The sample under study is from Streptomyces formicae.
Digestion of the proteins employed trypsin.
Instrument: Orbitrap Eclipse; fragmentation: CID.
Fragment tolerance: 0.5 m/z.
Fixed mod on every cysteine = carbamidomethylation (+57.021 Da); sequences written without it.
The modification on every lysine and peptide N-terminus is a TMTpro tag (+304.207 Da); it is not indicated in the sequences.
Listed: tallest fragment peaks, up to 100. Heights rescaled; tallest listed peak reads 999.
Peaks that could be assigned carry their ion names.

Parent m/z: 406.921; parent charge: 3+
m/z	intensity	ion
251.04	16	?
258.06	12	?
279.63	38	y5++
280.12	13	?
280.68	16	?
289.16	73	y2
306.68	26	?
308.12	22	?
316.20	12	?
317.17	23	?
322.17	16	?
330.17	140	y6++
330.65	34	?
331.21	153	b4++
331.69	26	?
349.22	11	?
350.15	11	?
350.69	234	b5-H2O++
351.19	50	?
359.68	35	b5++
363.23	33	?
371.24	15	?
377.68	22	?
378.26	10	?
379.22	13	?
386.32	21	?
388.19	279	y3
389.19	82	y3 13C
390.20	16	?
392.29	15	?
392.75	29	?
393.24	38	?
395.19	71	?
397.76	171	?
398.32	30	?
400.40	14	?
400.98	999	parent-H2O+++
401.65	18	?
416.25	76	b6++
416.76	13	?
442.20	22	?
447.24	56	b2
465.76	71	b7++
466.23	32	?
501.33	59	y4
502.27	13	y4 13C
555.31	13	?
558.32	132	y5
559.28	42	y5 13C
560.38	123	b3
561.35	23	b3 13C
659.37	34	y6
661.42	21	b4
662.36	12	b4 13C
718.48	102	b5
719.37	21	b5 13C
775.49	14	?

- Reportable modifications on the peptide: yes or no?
  No reportable modification.

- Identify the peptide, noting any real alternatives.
  1) AALTGLVNR (prob. 0.99)

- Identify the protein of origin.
  DNA gyrase subunit B (gyrB, A0ABY3WC08), residues 339 to 347.

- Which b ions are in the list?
  b2, b3, b4, b5, b6 and b7.

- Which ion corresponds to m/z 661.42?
  Ion: b4. m/z: 661.42. Corresponds to the first 4 residues (AALT), charge 1+.